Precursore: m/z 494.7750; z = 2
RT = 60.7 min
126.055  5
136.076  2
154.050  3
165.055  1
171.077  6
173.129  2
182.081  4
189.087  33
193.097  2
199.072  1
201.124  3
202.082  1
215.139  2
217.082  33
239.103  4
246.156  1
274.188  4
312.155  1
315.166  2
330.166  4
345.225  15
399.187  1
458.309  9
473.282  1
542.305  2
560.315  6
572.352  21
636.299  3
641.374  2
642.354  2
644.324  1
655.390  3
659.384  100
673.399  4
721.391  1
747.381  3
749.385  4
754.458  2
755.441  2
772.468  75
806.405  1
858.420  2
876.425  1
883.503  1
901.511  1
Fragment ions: 274.188 y2 +RV; 345.225 y3 +A; 458.309 y4 +I; 572.352 y5 +N; 659.384 y6 +S; 772.468 y7 +I; 901.511 y8 +E; 217.082 b2 +SE; 330.166 b3 +I; 644.324 b6 +SNI; 641.374 y6-H2O; 642.354 y6-NH3; 754.458 y7-H2O; 755.441 y7-NH3; 883.503 y8-H2O; 199.072 b2-H2O; 312.155 b3-H2O; 399.187 b4-H2O; 189.087 a2; 173.129 internal IS-CO; 201.124 internal IS; 202.082 internal SN; 315.166 internal ISN
First choice: SEISNIARV
Estimated confidence: near certain, 99%
Modified residues: none; Formula: C41H73N13O15; Calculated mass: 987.5349 Da; Share of listed intensity explained: 84%; Bond coverage: 7 of 8; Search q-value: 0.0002; Source protein: Calcium-activated chloride channel regulator 1 (CLCA1, A8K7I4); Protein positions: 854-862; Protein's organism: Homo sapiens; Precursor neutral mass: 987.535 Da; Residues the ladder does not order: R8-V9

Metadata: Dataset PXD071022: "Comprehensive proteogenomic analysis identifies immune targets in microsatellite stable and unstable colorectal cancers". Species: Homo sapiens. The sample: material: primary tumor tissue (large intestine); clinical group: mucinous adenocarcinoma; extract: HLA class I peptides (W6/32 immunoprecipitation). There was no protease digestion in this experiment. Which instrument? Orbitrap Ascend.